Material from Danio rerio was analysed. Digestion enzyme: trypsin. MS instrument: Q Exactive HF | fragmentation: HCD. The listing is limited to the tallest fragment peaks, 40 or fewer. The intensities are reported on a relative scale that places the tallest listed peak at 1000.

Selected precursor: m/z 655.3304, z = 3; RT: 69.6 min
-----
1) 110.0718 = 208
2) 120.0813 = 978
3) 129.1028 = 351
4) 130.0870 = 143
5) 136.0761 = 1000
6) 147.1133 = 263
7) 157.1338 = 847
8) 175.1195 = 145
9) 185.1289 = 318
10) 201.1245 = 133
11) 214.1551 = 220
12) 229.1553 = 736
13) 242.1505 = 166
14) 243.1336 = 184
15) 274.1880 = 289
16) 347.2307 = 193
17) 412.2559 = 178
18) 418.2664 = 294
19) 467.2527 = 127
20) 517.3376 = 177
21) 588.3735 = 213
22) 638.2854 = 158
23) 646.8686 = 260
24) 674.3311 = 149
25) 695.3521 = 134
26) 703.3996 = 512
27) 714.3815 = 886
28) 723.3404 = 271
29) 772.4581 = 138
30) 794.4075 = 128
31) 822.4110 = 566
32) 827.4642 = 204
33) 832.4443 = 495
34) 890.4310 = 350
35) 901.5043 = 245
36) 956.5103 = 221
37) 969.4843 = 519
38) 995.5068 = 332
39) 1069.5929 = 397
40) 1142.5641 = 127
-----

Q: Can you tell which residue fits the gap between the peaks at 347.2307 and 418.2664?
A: Measured gap 71.0357 versus residue mass 71.0371: a match to alanine (A).

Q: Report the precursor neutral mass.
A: From (m/z − 1.00728) × 3 we get 1962.969 Da.

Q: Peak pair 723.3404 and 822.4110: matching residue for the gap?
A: Observed difference: 99.0706. Matching residue: valine (V). Residue mass: 99.0684.

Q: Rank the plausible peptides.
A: AIAGSHGEVFYEDAVASLK
ID confidence: 99%

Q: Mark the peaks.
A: 110.0718 (imm H), 120.0813 (imm F), 129.1028 (y1-H2O), 130.0870 (y1-NH3), 136.0761 (imm Y), 147.1133 (y1), 157.1338 (a2), 185.1289 (b2), 201.1245 (y4-NH3 2+), 242.1505 (IAG internal), 347.2307 (y3), 418.2664 (y4), 517.3376 (y5), 588.3735 (y6), 695.3521 (a8), 703.3996 (y7), 723.3404 (b8), 822.4110 (b9), 832.4443 (y8), 890.4310 (y17 2+), 969.4843 (b10), 995.5068 (y9), 1142.5641 (y10)

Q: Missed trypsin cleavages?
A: None were missed.

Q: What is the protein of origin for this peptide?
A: Collagen alpha-6(VI) chain isoform X1 (LOC100535278, A0AC58H351), residues 1161 to 1179.